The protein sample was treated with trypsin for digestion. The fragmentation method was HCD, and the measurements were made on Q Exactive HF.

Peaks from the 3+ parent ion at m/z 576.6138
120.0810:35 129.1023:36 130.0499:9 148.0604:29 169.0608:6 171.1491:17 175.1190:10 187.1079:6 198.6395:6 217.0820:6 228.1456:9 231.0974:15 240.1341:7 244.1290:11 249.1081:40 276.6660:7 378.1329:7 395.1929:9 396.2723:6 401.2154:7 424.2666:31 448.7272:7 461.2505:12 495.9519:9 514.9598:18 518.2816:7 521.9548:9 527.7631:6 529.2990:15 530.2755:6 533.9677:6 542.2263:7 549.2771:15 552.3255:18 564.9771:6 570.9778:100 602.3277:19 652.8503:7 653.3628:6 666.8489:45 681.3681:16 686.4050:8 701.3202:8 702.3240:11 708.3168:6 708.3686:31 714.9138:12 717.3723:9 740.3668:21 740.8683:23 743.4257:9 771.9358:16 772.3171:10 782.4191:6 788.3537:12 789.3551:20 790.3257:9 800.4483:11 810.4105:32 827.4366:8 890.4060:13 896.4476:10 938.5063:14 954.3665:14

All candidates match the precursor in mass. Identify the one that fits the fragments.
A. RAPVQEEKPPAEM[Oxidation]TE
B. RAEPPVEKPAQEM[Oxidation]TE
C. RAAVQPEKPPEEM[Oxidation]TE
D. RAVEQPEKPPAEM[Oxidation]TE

A fits best.

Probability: 99%
Fragment assignments:
mz,ion
130.0499,y1-H2O
148.0604,y1
228.1456,b2
231.0974,y2-H2O
249.1081,y2
276.6660,b5^2+
378.1329,y3-H2O
395.1929,internal-PPAE
396.2723,a4
424.2666,b4
518.2816,b9^2+
542.2263,internal-PPAEM[Oxidation]
552.3255,b5
602.3277,b11^2+
666.8489,b12^2+
681.3681,b6
702.3240,y12^2+
740.3668,b13^2+
740.8683,b13^2+ M+1
772.3171,y7-H2O
782.4191,a7
790.3257,y7
810.4105,b7
938.5063,b8